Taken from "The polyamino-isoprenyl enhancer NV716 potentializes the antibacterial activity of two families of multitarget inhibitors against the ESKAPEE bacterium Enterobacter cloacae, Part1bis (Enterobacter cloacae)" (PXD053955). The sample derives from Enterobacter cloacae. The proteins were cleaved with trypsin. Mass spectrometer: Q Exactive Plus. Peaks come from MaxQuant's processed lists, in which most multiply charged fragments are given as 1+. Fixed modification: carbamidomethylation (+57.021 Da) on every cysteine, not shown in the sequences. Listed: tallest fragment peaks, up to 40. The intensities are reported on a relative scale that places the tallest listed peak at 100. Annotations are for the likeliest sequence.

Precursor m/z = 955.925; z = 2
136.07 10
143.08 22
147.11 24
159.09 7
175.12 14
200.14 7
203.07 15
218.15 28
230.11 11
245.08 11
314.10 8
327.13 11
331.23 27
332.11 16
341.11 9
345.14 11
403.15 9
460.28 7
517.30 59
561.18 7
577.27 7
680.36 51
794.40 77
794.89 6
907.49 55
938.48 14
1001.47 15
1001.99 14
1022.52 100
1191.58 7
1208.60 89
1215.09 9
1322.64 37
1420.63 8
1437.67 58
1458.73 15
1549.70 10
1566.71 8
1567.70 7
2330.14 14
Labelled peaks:
m/z 147.11: y1
m/z 218.15: y2
m/z 331.23: y3
m/z 460.28: y4
m/z 517.30: y5
m/z 680.36: y6
m/z 794.40: y7
m/z 907.49: y8
m/z 1022.52: y9
m/z 1208.60: y10
m/z 1322.64: y11
m/z 1437.67: y12
m/z 1566.71: y13
m/z 143.08: b2
m/z 230.11: b3
m/z 345.14: b4
m/z 200.14: y2-H2O
m/z 1420.63: y12-NH3
m/z 1549.70: y13-NH3
m/z 327.13: b4-H2O
m/z 203.07: internal SD
m/z 245.08: internal DE
m/z 314.10: internal SDE-H2O
m/z 332.11: internal SDE
m/z 403.15: internal ASDE
m/z 136.07: imm. Y
m/z 159.09: imm. W
m/z 1567.70: y13 iso1
Best hit: AASDEN(+0.98)NWDLNYGEIAK
Chance of being right: 0.85
Not ruled out: AASDENN(+0.98)WDLNYGEIAK (prob. 0.10)
Formula: C82H119N21O32; Calculated monoisotopic mass: 1909.8330 Da; Intensity explained: 86%; Bonds covered: 15 of 16; Precursor neutral mass: 1909.835 Da